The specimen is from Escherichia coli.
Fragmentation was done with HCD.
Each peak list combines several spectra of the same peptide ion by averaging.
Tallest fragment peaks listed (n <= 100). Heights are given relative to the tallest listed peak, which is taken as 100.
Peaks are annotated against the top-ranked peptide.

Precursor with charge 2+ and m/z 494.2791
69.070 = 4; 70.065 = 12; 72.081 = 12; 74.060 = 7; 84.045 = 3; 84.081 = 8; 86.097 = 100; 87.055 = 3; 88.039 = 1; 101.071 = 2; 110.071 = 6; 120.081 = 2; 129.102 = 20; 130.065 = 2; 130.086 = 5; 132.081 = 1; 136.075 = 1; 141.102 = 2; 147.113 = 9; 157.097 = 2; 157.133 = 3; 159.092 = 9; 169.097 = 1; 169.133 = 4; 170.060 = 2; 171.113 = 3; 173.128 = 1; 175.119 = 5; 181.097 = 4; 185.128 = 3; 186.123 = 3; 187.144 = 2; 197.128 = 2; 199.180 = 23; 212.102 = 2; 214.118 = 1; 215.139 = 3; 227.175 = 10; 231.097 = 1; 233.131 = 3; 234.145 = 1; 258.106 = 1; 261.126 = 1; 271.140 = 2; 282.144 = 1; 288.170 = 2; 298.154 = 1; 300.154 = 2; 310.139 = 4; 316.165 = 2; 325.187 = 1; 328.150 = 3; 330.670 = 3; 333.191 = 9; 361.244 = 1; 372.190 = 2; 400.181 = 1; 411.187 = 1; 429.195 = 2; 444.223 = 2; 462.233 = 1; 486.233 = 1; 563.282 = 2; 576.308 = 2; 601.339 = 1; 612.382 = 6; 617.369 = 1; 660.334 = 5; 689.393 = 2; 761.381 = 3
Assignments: {"y_1": 147.113, "y_2": 333.191, "y_3": 462.233, "y_4": 563.282, "y_4(2+)": 282.144, "y_5": 660.334, "y_5(2+)": 330.670, "y_6": 761.381, "b_2": 227.175, "y_1-18": 129.102, "y_1-17": 130.086, "y_2-17": 316.165, "y_3-18": 444.223, "y_6-18(2+)": 372.190, "a_2": 199.180, "int(LT-28)": 187.144, "int(LT-18)": 197.128, "int(LT)": 215.139, "int(TE)": 231.097, "int(TPT)": 300.154, "int(PTE-18)": 310.139, "int(PTE)": 328.150, "int(TPTE)": 429.195, "immonium P": 70.065, "immonium T": 74.060, "immonium E-18": 84.045, "immonium K-17": 84.081, "immonium L/I": 86.097, "immonium W": 159.092}
Proposed peptide: ILTPTEWK
Confidence: confident
PTMs: none; Formula: C47H74N10O13; Calculated monoisotopic mass: 986.5437 Da; Share of listed intensity explained: 71%